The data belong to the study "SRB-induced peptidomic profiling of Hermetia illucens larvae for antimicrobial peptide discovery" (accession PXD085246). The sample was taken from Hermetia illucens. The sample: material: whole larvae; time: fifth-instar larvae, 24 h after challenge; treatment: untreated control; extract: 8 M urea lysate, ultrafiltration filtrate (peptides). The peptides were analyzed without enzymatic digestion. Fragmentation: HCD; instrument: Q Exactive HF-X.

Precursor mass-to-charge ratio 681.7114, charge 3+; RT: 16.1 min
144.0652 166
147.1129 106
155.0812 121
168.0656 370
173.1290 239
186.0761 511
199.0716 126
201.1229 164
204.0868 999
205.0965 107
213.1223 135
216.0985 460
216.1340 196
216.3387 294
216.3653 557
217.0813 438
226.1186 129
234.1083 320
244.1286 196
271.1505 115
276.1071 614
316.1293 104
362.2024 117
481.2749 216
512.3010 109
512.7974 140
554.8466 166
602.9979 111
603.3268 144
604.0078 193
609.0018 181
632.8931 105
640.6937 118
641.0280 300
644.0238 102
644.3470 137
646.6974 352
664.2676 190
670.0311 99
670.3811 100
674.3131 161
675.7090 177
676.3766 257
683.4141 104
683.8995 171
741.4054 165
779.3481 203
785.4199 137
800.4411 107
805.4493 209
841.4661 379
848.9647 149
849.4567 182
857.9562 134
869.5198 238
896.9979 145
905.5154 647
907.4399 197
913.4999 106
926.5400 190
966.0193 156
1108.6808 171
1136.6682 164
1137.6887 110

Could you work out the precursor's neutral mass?
Take the m/z, subtract 1.00728, multiply what remains by 3, and you get 2042.112 Da.

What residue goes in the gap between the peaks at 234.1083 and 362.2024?
gap=128.0941; residue=lysine (K); residue mass=128.0950

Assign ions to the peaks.
* 234.1083 = y2
* 362.2024 = y3
* 779.3481 = y7
* 907.4399 = y8
* 800.4411 = y15++
* 857.9562 = y16++
* 201.1229 = b2
* 869.5198 = b8
* 926.5400 = b9
* 512.3010 = b10++
* 1136.6682 = b11
* 632.8931 = b12++
* 683.4141 = b13++
* 841.4661 = b16++
* 905.5154 = b17++
* 216.0985 = y2-H2O
* 217.0813 = y2-NH3
* 913.4999 = y17-NH3++
* 896.9979 = b17-NH3++
* 173.1290 = a2
* 1108.6808 = a11
* 675.7090 = p-H2O+++

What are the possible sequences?
LSKDGRLVGPIKTSNDKQS (0.99)

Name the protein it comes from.
DUF4774 domain-containing protein (HERILL_LOCUS5998, A0A7R8ULQ7), residues 236 to 254.

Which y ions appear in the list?
y2, y3, y7, y8, y15 and y16.